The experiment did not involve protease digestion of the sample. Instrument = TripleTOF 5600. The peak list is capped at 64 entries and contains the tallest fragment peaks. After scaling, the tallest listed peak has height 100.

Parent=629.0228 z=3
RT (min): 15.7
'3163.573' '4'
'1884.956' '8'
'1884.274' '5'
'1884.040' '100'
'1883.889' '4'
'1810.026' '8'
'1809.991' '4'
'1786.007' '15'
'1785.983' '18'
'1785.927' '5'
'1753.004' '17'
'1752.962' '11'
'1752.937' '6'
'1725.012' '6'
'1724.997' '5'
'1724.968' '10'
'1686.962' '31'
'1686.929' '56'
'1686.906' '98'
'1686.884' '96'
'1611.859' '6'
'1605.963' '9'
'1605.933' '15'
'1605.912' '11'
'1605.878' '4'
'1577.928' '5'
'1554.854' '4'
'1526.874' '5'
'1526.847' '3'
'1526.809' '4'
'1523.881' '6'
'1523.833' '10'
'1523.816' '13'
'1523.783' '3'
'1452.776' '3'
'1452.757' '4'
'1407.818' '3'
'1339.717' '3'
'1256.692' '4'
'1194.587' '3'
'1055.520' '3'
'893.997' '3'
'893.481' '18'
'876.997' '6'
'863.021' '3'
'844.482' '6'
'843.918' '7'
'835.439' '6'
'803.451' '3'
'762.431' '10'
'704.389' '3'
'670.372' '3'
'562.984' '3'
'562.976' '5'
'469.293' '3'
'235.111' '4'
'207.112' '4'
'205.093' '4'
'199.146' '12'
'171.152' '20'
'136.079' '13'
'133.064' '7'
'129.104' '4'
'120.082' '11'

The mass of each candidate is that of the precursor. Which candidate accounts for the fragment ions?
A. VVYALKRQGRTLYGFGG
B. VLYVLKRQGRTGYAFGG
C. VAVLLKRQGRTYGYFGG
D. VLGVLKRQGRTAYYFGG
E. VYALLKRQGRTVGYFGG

VVYALKRQGRTLYGFGG, choice A. The number of matched b and y ions is 14 for A, 7 for B, 7 for C, 7 for D and 7 for E.

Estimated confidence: near certain
Identified fragments: 1055.52 [y10] | 1339.72 [y12] | 670.37 [y12²⁺] | 1523.83 [y14] | 762.43 [y14²⁺] | 1686.91 [y15] | 562.98 [y15³⁺] | 1785.98 [y16] | 893.48 [y16²⁺] | 199.15 [b2] | 1605.91 [b14] | 803.45 [b14²⁺] | 1753.00 [b15] | 877.00 [b15²⁺] | 1810.03 [b16] | 1194.59 [y11-NH3] | 835.44 [y15-NH3²⁺] | 171.15 [a2] | 1577.93 [a14] | 1725.00 [a15] | 120.08 [F immonium]